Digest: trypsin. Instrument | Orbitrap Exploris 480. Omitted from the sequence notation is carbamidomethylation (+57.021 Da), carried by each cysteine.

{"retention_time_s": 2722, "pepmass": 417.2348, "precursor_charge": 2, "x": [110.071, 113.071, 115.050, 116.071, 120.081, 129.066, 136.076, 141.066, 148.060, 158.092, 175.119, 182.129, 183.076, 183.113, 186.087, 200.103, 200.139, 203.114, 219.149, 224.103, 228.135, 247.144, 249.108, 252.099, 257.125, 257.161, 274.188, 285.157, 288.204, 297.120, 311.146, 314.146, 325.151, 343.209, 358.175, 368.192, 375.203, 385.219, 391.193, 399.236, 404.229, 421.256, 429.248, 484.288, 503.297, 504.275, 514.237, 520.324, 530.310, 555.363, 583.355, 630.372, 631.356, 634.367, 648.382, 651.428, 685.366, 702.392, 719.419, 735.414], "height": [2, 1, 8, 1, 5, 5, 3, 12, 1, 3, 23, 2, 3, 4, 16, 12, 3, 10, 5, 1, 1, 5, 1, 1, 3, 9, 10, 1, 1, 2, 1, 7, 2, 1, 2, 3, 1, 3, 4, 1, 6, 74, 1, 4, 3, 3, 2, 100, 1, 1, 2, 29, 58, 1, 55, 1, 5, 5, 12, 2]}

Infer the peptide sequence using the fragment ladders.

The neutral mass is 832.455 Da for the 2+ precursor at m/z 417.2348.

y-ion ladder, read starting at the C-terminus, from H2O plus a proton (19.018):
y1 175.119: +156.101 = R
y2 274.188: +99.069 = V
y3 421.256: +147.068 = F
y4 520.324: +99.068 = V
y5 648.382: +128.058 = Q
y6 719.419: +71.037 = A
Subtracting the last y ion from MH+: 114.04 = a mass that would fit N, or G + G

b ions read from the N-terminal end; the starting point is a proton (1.007):
b(n) 115.050: +114.043 = a mass that would fit N, or G + G
b(n) 186.087: +71.037 = A
b(n) 314.146: +128.059 = Q

Putting the steps together: [114.043 Da]AQVFVR. This is not a full sequence.

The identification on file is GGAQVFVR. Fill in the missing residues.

114.043: GG, 114.043 by calculation
Total: 832.456 Da calculated, 832.455 Da from the precursor.

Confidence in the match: 0.99
Matched peaks: [(175.119, "y(1)"), (274.188, "y(2)"), (421.256, "y(3)"), (520.324, "y(4)"), (648.382, "y(5)"), (719.419, "y(6)"), (115.050, "b(2)"), (186.087, "b(3)"), (314.146, "b(4)"), (257.161, "y(2)-NH3"), (404.229, "y(3)-NH3"), (503.297, "y(4)-NH3"), (631.356, "y(5)-NH3"), (702.392, "y(6)-NH3"), (297.120, "b(4)-NH3"), (158.092, "a(3)"), (129.066, "int. GA"), (200.103, "int. AQ"), (200.139, "int. QV-CO"), (219.149, "int. VF-CO"), (228.135, "int. QV"), (247.144, "int. VF"), (257.125, "int. GAQ"), (375.203, "int. QVF"), (120.081, "F immonium")]